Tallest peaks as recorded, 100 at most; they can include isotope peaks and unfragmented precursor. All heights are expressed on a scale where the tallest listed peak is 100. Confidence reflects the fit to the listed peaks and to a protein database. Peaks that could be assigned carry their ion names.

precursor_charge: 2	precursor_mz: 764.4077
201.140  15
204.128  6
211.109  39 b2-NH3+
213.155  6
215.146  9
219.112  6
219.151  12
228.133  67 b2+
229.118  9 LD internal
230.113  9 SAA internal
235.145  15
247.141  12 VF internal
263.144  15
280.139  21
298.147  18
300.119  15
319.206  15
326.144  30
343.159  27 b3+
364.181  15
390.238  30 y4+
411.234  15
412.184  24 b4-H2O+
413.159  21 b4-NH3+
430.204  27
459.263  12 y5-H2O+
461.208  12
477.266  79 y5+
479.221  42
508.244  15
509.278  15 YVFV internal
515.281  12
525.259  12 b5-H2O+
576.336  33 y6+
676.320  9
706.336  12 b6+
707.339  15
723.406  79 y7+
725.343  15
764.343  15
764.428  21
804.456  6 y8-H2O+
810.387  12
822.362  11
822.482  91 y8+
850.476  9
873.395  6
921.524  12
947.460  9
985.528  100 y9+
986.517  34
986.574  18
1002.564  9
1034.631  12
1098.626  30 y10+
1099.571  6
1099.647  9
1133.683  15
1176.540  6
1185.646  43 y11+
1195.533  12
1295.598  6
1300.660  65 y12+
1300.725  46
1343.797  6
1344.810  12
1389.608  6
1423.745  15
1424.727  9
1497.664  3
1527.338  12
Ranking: {"NLDSLYVFVSAATK": "99%"}
Monoisotopic mass: 1526.7981 Da
Precursor mass error: +1.8 ppm
Backbone bonds with an ion: 9 of 13
Neutral mass: 1526.801 Da

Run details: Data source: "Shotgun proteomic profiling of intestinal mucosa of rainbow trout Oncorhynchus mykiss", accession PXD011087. The material is from Oncorhynchus mykiss. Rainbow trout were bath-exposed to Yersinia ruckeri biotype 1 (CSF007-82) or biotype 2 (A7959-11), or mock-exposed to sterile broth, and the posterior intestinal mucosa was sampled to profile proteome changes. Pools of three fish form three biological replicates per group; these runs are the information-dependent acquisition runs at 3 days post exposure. Recorded for this sample: material: posterior intestinal mucosa; treatment: mock exposure (sterile tryptic soya broth); time: 3 days post exposure; extract: FASP tryptic digest. Proteolysis: trypsin. The instrument used was TripleTOF 5600.